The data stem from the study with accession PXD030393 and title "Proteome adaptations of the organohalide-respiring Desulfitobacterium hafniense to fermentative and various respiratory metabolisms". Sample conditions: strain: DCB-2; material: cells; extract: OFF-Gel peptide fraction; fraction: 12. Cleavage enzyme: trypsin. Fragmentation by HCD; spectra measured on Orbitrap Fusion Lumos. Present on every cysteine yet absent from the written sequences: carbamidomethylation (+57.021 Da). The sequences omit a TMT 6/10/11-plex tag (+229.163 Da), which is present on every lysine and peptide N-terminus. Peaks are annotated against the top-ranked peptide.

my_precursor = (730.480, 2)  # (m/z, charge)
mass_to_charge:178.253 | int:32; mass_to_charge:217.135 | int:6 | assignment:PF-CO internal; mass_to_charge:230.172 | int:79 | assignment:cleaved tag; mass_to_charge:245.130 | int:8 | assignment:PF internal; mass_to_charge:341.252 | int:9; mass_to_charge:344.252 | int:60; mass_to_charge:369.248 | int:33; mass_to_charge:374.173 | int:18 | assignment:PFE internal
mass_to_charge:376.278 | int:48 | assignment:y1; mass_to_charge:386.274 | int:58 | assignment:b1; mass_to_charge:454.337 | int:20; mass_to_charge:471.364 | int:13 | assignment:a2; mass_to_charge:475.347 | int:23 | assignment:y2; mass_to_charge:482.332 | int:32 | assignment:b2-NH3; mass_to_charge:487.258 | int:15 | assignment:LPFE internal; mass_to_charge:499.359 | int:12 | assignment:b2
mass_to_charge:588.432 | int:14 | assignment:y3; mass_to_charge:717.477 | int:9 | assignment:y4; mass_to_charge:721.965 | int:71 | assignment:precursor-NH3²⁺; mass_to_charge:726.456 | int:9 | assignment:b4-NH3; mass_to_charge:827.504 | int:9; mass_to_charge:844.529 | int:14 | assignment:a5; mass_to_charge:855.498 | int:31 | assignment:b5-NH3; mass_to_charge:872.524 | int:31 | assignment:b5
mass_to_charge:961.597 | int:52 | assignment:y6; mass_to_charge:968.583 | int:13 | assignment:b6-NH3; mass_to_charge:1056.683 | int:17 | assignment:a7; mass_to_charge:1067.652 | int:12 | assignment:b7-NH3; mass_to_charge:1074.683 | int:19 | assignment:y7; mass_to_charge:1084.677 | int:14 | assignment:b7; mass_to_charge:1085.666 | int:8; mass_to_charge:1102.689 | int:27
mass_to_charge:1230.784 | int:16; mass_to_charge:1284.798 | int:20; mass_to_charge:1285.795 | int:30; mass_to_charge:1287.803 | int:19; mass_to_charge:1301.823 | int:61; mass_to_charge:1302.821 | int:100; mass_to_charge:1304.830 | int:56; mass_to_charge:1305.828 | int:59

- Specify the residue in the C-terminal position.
  Lysine, K.

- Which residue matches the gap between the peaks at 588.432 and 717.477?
  The gap is 129.045, which matches glutamate (E), residue mass 129.043.

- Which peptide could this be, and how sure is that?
  RLPFEIVK (0.99)

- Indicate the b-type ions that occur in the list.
  b1, b2, b5 and b7.

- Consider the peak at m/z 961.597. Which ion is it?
  That peak, m/z 961.597, is y6: the last 6 residues (PFEIVK), charge 1+.